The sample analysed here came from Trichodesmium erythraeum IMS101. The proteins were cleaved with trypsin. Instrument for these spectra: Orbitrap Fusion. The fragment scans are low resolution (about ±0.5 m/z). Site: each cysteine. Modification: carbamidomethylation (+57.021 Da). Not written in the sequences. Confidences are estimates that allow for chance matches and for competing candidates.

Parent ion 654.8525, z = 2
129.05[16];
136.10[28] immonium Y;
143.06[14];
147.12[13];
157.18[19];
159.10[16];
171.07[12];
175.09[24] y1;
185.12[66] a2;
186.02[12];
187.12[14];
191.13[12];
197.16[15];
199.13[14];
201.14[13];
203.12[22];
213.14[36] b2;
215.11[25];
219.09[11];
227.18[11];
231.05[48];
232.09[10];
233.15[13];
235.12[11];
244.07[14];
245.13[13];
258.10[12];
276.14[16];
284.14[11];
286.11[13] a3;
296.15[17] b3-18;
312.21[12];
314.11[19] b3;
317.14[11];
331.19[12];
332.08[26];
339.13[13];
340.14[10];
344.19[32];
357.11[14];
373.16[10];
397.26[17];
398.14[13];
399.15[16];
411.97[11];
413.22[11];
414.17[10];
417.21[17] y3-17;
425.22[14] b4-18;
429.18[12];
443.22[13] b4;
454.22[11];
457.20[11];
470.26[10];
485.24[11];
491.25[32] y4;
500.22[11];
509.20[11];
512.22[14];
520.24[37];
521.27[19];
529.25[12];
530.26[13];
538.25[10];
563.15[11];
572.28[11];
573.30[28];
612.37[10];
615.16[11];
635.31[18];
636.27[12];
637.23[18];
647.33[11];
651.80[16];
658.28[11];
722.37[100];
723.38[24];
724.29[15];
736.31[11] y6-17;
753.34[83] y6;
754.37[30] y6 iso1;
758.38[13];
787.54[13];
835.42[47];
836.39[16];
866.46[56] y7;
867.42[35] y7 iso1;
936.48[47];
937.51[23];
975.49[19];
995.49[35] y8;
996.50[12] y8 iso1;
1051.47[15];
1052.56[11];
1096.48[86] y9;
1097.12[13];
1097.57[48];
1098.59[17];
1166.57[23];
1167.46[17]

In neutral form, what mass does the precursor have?
It comes to 1307.690 Da, via (m/z − 1.00728) × 2.

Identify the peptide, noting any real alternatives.
LVTELVYGCVR (99%)

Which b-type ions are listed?
b2, b3 and b4.

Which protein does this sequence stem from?
16S rRNA (cytosine(967)-C(5))-methyltransferase (Tery_0744, Q118A0), residues 43 to 53.

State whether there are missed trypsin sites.
None.